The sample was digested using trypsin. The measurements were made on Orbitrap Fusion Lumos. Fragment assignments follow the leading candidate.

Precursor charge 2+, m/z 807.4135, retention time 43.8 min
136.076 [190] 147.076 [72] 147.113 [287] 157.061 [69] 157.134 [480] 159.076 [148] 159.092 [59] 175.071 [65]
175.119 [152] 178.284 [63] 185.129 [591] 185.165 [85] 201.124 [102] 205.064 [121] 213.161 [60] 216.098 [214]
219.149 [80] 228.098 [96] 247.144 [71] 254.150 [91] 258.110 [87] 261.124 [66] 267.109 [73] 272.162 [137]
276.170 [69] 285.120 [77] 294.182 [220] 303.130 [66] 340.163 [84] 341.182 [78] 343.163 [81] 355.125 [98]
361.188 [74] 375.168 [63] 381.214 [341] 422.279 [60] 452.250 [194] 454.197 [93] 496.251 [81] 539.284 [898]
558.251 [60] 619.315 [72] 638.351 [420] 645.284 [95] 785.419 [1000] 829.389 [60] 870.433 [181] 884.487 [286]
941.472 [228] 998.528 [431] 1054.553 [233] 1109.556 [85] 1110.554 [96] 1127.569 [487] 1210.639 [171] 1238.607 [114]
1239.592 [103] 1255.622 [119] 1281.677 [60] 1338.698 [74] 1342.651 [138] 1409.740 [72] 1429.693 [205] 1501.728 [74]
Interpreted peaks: y1 +K at 147.113; y2 +F at 294.182; y3 +S at 381.214; y4 +A at 452.250; y5 +S at 539.284; y6 +V at 638.351; y7 +F at 785.419; y8 +V at 884.487; y9 +N at 998.528; y10 +E at 1127.569; y11 +Q at 1255.622; y12 +S at 1342.651; y13 +S at 1429.693; b2 +IA at 185.129; b3 +S at 272.162; y2-H2O at 276.170; y10-H2O at 1109.556; y10-NH3 at 1110.554; y11-NH3 at 1238.607; y11-H2O^2 at 619.315; b3-H2O at 254.150; b4-H2O at 341.182; a2 at 157.134; int SS-CO at 147.076; int SS-H2O at 157.061; int AS at 159.076; int SS at 175.071; int SQ at 216.098; int VF-CO at 219.149; int VF at 247.144; int QE at 258.110; int SSQ-H2O at 285.120; int SSQ at 303.130; int ENV at 343.163; int NVF at 361.188
Proposed peptides: {"IASSQENVFVSASFK": "near certain, 99%"}
Elemental formula: C72H112N18O24
Error: +1.7 ppm
Precursor neutral mass: 1612.812 Da
Probable second peptide in the scan: GM[Oxidation]AGAGVLAGFDEFKK [z=2] - b2 at 205.064; y3 at 422.279; y7 at 870.433; y8 at 941.472; y9 at 1054.553; y11 at 1210.639; y12 at 1281.677; y13 at 1338.698; y14 at 1409.740